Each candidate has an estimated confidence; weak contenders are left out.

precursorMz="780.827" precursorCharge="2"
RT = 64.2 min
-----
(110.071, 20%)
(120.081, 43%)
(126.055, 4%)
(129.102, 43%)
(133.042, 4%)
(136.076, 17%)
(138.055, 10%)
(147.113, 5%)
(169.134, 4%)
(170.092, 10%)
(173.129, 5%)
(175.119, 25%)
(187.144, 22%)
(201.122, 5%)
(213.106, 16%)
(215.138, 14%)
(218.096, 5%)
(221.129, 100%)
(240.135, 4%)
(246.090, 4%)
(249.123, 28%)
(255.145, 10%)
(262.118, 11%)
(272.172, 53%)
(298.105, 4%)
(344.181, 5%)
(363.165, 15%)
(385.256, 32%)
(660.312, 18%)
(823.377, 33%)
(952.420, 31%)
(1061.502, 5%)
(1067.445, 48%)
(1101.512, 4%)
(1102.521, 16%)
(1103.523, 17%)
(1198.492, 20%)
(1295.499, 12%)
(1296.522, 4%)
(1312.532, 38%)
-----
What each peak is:
| m/z | ion |
|---|---|
| 175.119 | y1 +R |
| 272.172 | y2 +P |
| 385.256 | y3 +I |
| 660.312 | y5 +C[Carbamidomethyl]D |
| 823.377 | y6 +Y |
| 952.420 | y7 +E |
| 1067.445 | y8 +D |
| 1198.492 | y9 +M |
| 1312.532 | y10 +N |
| 249.123 | b2 +TF |
| 363.165 | b3 +N |
| 255.145 | y2-17 |
| 1295.499 | y10-17 |
| 221.129 | a2 |
| 218.096 | int NM-28 |
| 246.090 | int NM |
| 262.118 | int FN |
| 120.081 | imm(F) |
| 133.042 | imm(C(cam)) |
| 136.076 | imm(Y) |
Plausible peptides:
- TFNMDEYC[Carbamidomethyl]DIPR: firm
Mods: carbamidomethylation on C8; Explained intensity: 72%; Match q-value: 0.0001

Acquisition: Taxonomy: Dreissena polymorpha. Digested with trypsin. Instrument of acquisition: Q Exactive HF.